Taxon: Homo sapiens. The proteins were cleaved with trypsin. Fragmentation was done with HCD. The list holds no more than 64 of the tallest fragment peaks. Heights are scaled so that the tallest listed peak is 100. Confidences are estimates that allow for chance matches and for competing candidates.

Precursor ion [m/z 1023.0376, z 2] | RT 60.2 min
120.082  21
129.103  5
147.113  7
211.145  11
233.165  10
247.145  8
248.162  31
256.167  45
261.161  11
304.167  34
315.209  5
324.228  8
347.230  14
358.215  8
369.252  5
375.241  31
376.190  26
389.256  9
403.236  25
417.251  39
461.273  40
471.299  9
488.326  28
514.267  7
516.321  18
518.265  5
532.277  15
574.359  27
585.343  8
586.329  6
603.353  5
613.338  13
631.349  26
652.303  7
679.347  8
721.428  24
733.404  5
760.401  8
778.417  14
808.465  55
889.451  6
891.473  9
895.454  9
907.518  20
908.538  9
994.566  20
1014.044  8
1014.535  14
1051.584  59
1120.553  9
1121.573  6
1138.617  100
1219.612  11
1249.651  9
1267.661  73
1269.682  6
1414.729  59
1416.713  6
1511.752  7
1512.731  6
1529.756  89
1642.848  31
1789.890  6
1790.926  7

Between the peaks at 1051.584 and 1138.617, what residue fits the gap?
The spacing of 87.033 matches serine (S), whose residue mass is 87.032.

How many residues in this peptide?
Peptide length = 19 residues.

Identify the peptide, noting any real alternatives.
VGVFLDFESGSVSFLNVTK
Probability: 0.99
Close rivals: none

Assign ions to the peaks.
120.082 → imm F
129.103 → a2
147.113 → y1
233.165 → internal FL-CO
247.145 → internal VF
248.162 → y2
256.167 → b3
261.161 → internal FL
304.167 → internal GVF
347.230 → y3
375.241 → a4
376.190 → internal FLD
403.236 → b4
417.251 → internal GVFL
461.273 → y4
488.326 → a5
516.321 → b5
574.359 → y5
603.353 → a6
613.338 → b6-H2O
631.349 → b6
721.428 → y6
760.401 → b7-H2O
778.417 → b7
808.465 → y7
889.451 → b8-H2O
895.454 → y16++
994.566 → y9
1051.584 → y10
1138.617 → y11
1219.612 → b12-H2O
1249.651 → y12-H2O
1267.661 → y12
1414.729 → y13
1511.752 → y14-H2O
1512.731 → y14-NH3
1529.756 → y14
1642.848 → y15

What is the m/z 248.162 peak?
The peak at m/z 248.162 belongs to y2, i.e. the last 2 residues (TK), charge 1+.

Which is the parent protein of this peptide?
Tripartite motif-containing protein 43B (TRIM43B, A6NCK2), residues 403 to 421; the same sequence is also encoded elsewhere (other genes: 1).

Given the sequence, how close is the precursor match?
The theoretical m/z is 1023.0331, which gives an error of +4.4 ppm.